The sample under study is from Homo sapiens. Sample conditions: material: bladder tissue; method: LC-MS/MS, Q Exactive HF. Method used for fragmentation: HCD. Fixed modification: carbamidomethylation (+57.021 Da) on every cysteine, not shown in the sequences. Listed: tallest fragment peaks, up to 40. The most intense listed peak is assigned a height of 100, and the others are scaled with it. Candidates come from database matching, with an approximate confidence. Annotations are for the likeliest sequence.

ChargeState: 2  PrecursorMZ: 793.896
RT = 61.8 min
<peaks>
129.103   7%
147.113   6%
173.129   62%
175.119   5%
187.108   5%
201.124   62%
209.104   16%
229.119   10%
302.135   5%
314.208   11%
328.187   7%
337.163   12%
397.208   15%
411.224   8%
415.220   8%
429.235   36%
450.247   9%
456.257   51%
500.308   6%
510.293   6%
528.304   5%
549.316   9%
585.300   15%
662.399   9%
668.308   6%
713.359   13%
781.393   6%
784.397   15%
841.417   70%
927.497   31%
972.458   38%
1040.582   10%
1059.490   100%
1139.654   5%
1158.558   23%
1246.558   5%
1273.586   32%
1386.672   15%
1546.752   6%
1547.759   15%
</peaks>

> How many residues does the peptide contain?
15 residues in total.

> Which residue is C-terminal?
Residue: proline (P).

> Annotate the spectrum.
y4 456.257
y5 +E 585.300
y6 +Q 713.359
y7 +A 784.397
y8 +G 841.417
y9 +M 972.458
y10 +S 1059.490
y11 +V 1158.558
y12 +D 1273.586
y13 +L 1386.672
b2 +SI 201.124
b3 +L 314.208
b4 +D 429.235
b5 +V 528.304
b4-H2O 411.224
b5-H2O 510.293
a2 173.129
a5 500.308
int(VS) 187.108
int(LD) 229.119
int(DVS) 302.135
int(LDV) 328.187
int(LDVS) 415.220

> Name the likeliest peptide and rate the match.
  SILDVSMGAQEPSRP (99%)

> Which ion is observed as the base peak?
Ion y10 is the peak at m/z 1059.490: the last 10 residues (SMGAQEPSRP), charge 1+.